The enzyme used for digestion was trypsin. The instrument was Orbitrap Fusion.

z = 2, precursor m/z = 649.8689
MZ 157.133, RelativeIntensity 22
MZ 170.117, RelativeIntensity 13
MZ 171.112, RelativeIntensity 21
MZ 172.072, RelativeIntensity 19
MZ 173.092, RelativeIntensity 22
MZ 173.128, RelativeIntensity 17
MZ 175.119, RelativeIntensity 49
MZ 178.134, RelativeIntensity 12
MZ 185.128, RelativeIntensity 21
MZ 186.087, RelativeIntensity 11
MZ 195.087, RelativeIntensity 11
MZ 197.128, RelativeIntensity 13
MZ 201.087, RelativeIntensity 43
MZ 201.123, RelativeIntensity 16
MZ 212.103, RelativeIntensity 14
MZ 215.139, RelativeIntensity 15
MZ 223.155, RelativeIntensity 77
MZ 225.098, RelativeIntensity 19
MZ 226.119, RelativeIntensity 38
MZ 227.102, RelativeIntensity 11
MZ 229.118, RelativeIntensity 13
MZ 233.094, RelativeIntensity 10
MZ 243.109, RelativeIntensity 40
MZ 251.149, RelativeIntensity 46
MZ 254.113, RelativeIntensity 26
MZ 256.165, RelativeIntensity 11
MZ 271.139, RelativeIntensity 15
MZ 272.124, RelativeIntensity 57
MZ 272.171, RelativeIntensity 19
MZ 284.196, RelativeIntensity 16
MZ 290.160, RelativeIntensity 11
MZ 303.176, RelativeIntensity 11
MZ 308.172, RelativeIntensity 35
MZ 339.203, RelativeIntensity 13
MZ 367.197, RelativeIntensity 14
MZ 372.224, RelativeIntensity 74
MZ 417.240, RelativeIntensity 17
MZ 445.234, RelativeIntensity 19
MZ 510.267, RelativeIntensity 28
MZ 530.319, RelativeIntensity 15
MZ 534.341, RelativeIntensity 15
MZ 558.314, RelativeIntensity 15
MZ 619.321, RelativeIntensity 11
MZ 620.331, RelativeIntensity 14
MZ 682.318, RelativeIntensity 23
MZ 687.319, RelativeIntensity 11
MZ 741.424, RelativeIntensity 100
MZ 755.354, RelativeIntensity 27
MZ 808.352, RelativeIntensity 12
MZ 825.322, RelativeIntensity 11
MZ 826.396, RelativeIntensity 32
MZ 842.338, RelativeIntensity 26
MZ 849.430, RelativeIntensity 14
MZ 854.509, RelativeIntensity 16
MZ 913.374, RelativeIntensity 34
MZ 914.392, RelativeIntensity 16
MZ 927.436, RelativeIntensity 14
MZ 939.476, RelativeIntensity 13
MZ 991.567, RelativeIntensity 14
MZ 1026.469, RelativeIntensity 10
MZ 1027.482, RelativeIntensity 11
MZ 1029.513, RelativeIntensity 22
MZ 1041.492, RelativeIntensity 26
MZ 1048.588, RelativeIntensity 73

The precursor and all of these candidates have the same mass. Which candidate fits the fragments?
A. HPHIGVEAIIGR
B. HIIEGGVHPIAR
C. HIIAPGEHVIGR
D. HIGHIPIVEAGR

HIGHIPIVEAGR, labeled D.

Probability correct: 99%
Annotation: 175.119 y1, 303.176 y3, 741.424 y7, 854.509 y8, 991.567 y9, 1048.588 y10, 251.149 b2, 308.172 b3, 445.234 b4, 558.314 b5, 290.160 b3-H2O, 223.155 a2, 530.319 a5
Probably mixed in: EAALAC(+57.02)GDGPIHS (2+), giving 201.087 b2, 243.109 y2, 272.124 b3, 510.267 y5, 682.318 y7, 1026.469 y10